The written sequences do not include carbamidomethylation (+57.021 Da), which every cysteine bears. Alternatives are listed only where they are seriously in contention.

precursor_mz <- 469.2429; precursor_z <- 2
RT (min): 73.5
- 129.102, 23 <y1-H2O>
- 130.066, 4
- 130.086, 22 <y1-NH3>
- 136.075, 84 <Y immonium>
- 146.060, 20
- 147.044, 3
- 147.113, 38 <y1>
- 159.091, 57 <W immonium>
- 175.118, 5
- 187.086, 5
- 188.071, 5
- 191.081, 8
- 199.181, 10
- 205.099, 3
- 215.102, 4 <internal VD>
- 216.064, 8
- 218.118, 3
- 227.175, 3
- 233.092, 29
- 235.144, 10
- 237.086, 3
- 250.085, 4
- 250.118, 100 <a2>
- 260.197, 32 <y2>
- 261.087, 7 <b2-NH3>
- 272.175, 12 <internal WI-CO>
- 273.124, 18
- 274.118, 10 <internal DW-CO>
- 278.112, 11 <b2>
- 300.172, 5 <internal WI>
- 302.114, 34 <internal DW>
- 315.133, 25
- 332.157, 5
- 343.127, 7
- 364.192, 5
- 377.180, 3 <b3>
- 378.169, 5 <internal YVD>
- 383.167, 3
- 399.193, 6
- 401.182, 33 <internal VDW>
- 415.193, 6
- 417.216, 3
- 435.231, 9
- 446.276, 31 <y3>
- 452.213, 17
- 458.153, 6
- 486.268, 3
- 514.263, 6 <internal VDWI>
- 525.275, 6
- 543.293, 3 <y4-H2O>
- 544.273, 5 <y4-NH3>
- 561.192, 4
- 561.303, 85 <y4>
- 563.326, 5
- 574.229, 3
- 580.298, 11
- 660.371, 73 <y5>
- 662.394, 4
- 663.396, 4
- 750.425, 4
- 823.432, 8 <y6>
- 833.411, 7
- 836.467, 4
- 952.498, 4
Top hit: NYVDWIK
Reliability: firm
Molecular formula: C45H64N10O12; Monoisotopic mass: 936.4705 Da; Error: +0.8 ppm; Backbone bonds with an ion: 6 of 6; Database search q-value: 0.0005; Measured neutral mass: 936.471 Da; Residues the ladder does not order: none

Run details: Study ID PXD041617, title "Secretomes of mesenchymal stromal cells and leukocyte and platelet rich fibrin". Derived from Homo sapiens. The sample: material: L-PRF conditioned medium; extract: conditioned medium, 3 kDa ultrafiltration. For digestion, trypsin was used. Spectra were recorded on LTQ Orbitrap Elite using HCD fragmentation.